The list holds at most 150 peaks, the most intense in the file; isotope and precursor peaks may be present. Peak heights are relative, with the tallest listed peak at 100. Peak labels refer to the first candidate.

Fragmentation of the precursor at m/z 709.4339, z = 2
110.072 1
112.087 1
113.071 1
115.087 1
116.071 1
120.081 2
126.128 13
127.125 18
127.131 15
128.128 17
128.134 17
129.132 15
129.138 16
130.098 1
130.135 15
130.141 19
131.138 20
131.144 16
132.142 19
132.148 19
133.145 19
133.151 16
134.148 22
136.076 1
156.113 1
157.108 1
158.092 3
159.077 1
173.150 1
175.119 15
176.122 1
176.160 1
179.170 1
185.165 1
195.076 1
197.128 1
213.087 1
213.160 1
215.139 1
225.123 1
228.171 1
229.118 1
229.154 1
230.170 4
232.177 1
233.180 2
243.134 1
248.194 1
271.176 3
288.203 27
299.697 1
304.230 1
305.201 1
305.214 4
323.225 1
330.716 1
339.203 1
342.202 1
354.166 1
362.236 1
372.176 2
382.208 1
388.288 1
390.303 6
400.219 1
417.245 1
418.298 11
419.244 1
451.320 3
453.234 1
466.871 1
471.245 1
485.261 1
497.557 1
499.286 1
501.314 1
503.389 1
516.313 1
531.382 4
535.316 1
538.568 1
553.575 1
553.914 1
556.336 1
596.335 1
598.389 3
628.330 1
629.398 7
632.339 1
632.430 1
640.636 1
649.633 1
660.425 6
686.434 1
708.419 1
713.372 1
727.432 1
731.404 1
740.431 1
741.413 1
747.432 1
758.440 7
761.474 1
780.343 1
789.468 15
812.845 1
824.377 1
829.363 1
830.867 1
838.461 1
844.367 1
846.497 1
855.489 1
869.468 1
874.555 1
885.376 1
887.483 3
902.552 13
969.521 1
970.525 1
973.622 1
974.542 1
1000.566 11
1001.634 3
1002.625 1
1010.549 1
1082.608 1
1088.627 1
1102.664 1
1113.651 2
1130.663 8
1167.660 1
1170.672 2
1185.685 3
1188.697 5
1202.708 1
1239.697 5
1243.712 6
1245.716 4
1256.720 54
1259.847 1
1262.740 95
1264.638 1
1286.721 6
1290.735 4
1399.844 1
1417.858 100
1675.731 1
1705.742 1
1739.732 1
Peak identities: 175.119 y1, 288.203 y2, 417.245 y3, 516.313 y4, 629.398 y5, 758.440 y6, 887.483 y7, 1000.566 y8, 418.298 b1, 531.382 b2, 660.425 b3, 789.468 b4, 902.552 b5, 1130.663 b7, 157.108 y1-H2O, 158.092 y1-NH3, 271.176 y2-NH3, 400.219 y3-NH3, 499.286 y4-NH3, 740.431 y6-H2O, 741.413 y6-NH3, 869.468 y7-H2O, 390.303 a1, 503.389 a2, 632.430 a3, 761.474 a4, 874.555 a5, 1102.664 a7, 1417.858 precursor, 342.202 int. ELV, 354.166 int. LEE-H2O, 372.176 int. LEE, 471.245 int. EELV, 485.261 int. LEEL, 112.087 Imm-R-NH3, 305.214 cleaved tag, 126.128 reporter, 127.125 reporter, 127.131 reporter, 128.128 reporter, 128.134 reporter, 129.132 reporter, 129.138 reporter, 130.135 reporter, 130.141 reporter, 131.138 reporter, 131.144 reporter, 132.142 reporter, 132.148 reporter, 133.145 reporter, 133.151 reporter, 134.148 reporter, 176.122 y1 M+1
Best hit: (+304.21)-ILEELVELR, probability 99%
Calculated monoisotopic mass: 1416.8513 Da
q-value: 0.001
Neutral mass: 1416.853 Da

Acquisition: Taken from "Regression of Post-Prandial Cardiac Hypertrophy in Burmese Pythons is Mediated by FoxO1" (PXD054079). Taxonomy: Python bivittatus. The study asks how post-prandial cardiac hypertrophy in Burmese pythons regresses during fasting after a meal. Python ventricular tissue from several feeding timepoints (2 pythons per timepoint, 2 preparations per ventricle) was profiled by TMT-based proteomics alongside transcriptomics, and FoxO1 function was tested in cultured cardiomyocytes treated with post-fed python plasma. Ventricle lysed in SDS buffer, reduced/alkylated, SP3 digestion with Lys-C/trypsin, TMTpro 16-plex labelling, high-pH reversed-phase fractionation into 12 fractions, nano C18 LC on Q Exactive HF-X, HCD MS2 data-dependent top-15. Experimental condition: material: heart ventricle tissue; mixed: pooled feeding timepoints (TMT multiplex). Digest: trypsin. Measured on Q Exactive HF-X. Peaks come from MaxQuant's processed lists, in which most multiply charged fragments are given as 1+.